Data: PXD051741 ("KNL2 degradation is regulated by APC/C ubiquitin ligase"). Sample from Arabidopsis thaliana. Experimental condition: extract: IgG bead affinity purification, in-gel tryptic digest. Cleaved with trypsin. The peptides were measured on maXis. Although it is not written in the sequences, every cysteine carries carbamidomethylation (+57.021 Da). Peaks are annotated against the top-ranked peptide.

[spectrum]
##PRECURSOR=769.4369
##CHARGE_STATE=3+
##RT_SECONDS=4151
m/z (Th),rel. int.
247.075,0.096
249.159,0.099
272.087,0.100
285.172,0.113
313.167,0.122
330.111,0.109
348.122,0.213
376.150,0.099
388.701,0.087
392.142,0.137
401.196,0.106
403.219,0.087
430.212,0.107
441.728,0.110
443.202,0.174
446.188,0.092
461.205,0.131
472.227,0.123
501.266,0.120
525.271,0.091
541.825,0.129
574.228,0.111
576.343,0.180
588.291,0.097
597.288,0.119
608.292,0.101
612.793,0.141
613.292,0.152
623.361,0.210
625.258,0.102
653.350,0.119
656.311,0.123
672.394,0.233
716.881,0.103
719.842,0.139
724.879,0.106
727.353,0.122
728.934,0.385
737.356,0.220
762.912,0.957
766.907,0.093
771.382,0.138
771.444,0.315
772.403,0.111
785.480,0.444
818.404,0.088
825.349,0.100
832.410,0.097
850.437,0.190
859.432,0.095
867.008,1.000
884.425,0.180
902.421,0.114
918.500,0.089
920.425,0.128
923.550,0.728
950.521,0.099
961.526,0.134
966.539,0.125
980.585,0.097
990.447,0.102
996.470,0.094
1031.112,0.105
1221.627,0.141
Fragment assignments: b(2) (247.075), b(3)-H2O (330.111), b(3) (348.122), b(4) (461.205), y(11) 2+ (672.394), y(12) 2+ (728.934), b(6) (737.356), y(13) 2+ (785.480), b(7) (850.437), y(14) 2+ (867.008), y(15) 2+ (923.550)
Sequences that fit: {"MDTLLYLLVYPQRPLLTTR": 0.90}
Modifications: none; Molecular formula: C107H176N26O28S; Calculated monoisotopic mass: 2305.2868 Da; Precursor mass error: +0.9 ppm; Matched intensity: 34%; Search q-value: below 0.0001; Protein match: DNA-directed RNA polymerase III subunit 2 (NRPC2, F4KD38); Residues: 727-745; Species: Arabidopsis thaliana; Neutral mass: 2305.289 Da